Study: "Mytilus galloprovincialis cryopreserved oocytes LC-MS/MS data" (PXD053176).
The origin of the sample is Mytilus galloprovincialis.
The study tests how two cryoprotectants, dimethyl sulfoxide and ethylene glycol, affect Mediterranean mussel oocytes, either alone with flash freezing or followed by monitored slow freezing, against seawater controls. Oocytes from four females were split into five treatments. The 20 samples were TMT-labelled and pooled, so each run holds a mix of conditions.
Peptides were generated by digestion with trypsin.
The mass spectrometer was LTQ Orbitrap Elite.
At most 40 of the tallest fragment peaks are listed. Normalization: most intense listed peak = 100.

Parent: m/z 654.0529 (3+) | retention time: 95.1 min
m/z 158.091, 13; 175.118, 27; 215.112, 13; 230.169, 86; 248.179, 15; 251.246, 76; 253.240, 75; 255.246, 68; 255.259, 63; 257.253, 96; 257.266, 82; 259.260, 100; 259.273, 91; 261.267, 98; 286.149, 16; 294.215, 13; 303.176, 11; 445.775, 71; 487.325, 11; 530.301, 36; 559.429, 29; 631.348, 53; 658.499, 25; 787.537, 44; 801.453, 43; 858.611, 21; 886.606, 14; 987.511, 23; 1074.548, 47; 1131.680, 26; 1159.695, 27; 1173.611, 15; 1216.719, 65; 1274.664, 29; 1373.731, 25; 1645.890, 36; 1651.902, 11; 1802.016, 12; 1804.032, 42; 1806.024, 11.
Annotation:
- y1-NH3, 158.091
- y1, 175.118
- y2-NH3, 215.112
- tag ion, 230.169
- y3-NH3, 286.149
- b1++, 294.215
- y3, 303.176
- b5++, 487.325
- y6, 530.301
- a1, 559.429
- y7, 631.348
- a2, 658.499
- b3, 787.537
- y9, 801.453
- a4, 858.611
- b4, 886.606
- y11, 987.511
- y12, 1074.548
- b7, 1159.695
- y13, 1173.611
- b8, 1216.719
- y14, 1274.664
- y15, 1373.731
Best match: [+229.1629]-K[+229.1629]VTVSGEGLTGGIAGR
Posterior probability: 0.99
Mods: a TMT 6/10/11-plex tag on the N-terminus and a TMT 6/10/11-plex tag on K1 | Explained intensity: 41% | Backbone bonds with an ion: 11 of 15 | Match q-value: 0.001 | Source protein: Filamin (MGAL_10B000650, A0A8B6DL76) | Location: 1834-1849 | Cleavage: one end was not made by the enzyme | Order taken from the database: G6-E7, G11-I13, A14-G15